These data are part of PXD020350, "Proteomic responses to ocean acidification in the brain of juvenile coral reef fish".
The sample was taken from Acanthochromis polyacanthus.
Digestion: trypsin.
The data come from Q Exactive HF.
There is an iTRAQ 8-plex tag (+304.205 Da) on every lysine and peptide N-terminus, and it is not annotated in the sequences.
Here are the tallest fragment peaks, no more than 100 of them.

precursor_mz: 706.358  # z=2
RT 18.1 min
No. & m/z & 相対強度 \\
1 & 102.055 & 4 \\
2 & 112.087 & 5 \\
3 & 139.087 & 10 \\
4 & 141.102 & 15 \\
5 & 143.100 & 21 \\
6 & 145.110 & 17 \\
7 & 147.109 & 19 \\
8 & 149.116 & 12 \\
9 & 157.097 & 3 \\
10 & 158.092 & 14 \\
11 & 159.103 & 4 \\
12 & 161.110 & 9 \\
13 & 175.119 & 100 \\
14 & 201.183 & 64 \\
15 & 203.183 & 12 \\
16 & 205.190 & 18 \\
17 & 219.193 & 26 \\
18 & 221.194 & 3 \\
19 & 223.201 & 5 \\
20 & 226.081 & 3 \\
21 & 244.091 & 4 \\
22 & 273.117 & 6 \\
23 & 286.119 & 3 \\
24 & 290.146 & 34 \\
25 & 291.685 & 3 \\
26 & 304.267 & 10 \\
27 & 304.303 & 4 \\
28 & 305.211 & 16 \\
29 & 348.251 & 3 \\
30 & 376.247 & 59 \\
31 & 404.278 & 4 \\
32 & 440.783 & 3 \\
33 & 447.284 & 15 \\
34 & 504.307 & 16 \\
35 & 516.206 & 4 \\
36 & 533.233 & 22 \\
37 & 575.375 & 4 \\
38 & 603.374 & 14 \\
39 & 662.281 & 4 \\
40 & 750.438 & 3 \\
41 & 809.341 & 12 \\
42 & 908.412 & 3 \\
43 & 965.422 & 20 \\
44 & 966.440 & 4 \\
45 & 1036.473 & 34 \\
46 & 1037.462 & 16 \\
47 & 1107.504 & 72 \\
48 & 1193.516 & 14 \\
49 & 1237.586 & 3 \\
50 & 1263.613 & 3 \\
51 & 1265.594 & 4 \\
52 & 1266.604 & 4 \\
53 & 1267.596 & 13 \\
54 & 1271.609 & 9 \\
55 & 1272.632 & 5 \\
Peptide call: AAGVFENEDR (confidence 99%)
Modified residues: only the fixed ones; Elemental formula: C53[13C]7H94N17[15N]O21; Monoisotopic mass: 1410.7046 Da; Share of listed intensity explained: 50%; Source protein: Gamma-soluble NSF attachment protein (A0A3Q1GNK1); Position in protein: 134-143; Taxon: Acanthochromis polyacanthus; Observed mass: 1410.701 Da; Order not shown by the fragments: N7-E8
Assigned peaks: 102.055 = imm E, 112.087 = imm R-NH3, 157.097 = int. GV, 158.092 = y1-NH3, 175.119 = y1, 226.081 = int. EN-H2O, 244.091 = int. EN, 273.117 = y2-NH3, 290.146 = y2, 305.211 = whole tag, 348.251 = a1, 376.247 = b1, 447.284 = b2, 504.307 = b3, 516.206 = y4-NH3, 533.233 = y4, 603.374 = b4, 662.281 = y5, 750.438 = b5, 809.341 = y6, 908.412 = y7, 965.422 = y8, 1036.473 = y9, 1237.586 = b9